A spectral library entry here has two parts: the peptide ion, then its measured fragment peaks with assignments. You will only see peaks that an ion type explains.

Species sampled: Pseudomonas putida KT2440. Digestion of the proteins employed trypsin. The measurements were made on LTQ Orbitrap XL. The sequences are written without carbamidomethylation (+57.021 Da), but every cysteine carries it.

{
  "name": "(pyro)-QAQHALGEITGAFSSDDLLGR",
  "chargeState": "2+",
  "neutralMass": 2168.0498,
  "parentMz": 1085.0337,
  "msms": [[420.20, 317, "a4"], [448.19, 685, "b4"], [458.31, 108, "y4"], [519.23, 1000, "b5"], [573.33, 179, "y5"], [632.31, 645, "b6"], [689.33, 57, "b7"], [818.37, 332, "b8"], [931.47, 212, "b9"], [1009.49, 120, "y9"], [1076.52, 111, "prec-NH3(2+)"], [1137.54, 237, "y11"], [1238.60, 355, "y12"], [1351.69, 225, "y13"], [1537.74, 807, "y15"], [1650.82, 598, "y16"], [1721.87, 242, "y17"]]
}
Conf.: secure, 99%

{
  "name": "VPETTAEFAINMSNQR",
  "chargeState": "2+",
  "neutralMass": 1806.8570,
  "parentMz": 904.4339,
  "msms": [[169.13, 185, "a2"], [197.13, 209, "b2"], [227.10, 451, "int. PE"], [326.17, 83, "b3"], [328.15, 350, "int. PET"], [504.25, 87, "y4"], [749.33, 873, "y6"], [854.90, 382, "y15(2+)"], [862.42, 596, "y7"], [933.45, 835, "y8"], [1080.52, 1000, "y9"], [1209.57, 779, "y10"], [1280.60, 745, "y11"], [1381.65, 546, "y12"], [1482.68, 346, "y13"]]
}
Conf.: secure, 99%